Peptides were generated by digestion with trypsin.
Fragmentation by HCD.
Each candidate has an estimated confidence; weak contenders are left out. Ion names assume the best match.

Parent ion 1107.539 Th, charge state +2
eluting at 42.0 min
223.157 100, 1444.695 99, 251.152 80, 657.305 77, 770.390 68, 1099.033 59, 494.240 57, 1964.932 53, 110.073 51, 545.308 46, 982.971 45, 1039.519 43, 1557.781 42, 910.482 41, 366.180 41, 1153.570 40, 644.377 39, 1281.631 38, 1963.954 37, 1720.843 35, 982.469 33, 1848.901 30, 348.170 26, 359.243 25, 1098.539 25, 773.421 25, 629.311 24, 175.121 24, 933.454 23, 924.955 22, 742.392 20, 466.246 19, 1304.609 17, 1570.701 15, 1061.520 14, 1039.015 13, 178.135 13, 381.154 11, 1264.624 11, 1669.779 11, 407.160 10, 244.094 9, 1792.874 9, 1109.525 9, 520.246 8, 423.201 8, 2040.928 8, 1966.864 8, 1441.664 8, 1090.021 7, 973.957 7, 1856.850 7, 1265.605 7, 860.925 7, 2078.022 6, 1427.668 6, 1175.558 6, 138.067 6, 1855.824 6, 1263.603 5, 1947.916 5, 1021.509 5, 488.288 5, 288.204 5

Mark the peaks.
a2 at 223.16 | y12 at 1444.70 | b2 at 251.15 | b6 at 657.31 | b7 at 770.39 | prec-17^2 at 1099.03 | b5 at 494.24 | H immonium at 110.07 | y5 at 545.31 | y17^2 M+1 at 982.97 | y9 at 1039.52 | y13 at 1557.78 | y8 at 910.48 | b3 at 366.18 | y10 at 1153.57 | y6 at 644.38 | y11 at 1281.63 | y14 at 1720.84 | y17^2 at 982.47 | y16 at 1848.90 | b3-18 at 348.17 | y3 at 359.24 | prec-18^2 at 1098.54 | y7 at 773.42 | a6 at 629.31 | y1 at 175.12 | b8 at 933.45 | y16^2 at 924.96 | a7 at 742.39 | a5 at 466.25 | b11 at 1304.61 | b13 at 1570.70 | b9 at 1061.52 | y18^2 at 1039.02 | int NEH at 381.15 | b14 at 1669.78 | int DGAY at 407.16 | int NE at 244.09 | b4 at 423.20 | b12 at 1441.66 | y17-17^2 at 973.96 | y14^2 at 860.93 | y12-17 at 1427.67 | b10 at 1175.56 | b16 at 1855.82 | y9-18 at 1021.51 | y4 at 488.29 | y2 at 288.20

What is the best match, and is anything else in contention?
HIDGAYIYQNEHEVGEAIR
P(correct): 99%

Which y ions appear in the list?
y1, y2, y3, y4, y5, y6, y7, y8, y9, y10, y11, y12, y13, y14, y16, y17 and y18.

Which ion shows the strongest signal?
The ion a2 gives the peak at m/z 223.157; it corresponds to the first 2 residues (HI), charge 1+, minus CO.